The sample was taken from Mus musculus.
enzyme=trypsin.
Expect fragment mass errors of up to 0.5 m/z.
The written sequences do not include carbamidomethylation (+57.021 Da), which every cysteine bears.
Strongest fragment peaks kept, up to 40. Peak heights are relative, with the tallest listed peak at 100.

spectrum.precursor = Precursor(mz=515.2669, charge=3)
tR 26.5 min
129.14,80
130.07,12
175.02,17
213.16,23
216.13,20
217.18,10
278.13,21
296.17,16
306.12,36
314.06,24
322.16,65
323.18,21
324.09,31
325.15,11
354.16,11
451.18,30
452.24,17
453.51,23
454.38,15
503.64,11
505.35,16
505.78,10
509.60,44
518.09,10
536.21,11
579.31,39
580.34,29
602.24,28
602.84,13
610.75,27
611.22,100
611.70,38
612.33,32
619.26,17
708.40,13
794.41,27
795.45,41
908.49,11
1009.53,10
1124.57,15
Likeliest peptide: EGHPDTLSKKEFR
Est. probability: 0.99
PTMs: none
Molecular formula: C67H106N20O22
Mass error: -0.1 ppm
Explained intensity: 50%
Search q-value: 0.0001
Source protein: Protein S100-A9 (S100a9, P31725)
Organism: Mus musculus
Precursor neutral mass: 1542.779 Da
Order not fixed by the main ion series: E1-G2, P4-D5, T6-L7
Peak assignments:
* 175.02 = y1
* 296.17 = a3
* 306.12 = b3-H2O
* 322.16 = y2
* 324.09 = b3
* 354.16 = y5++
* 451.18 = y3
* 453.51 = y11+++
* 509.60 = prec-H2O+++
* 518.09 = b5-H2O
* 536.21 = b5
* 579.31 = y4
* 611.22 = y10++
* 611.70 = b11++
* 619.26 = b6-H2O
* 794.41 = y6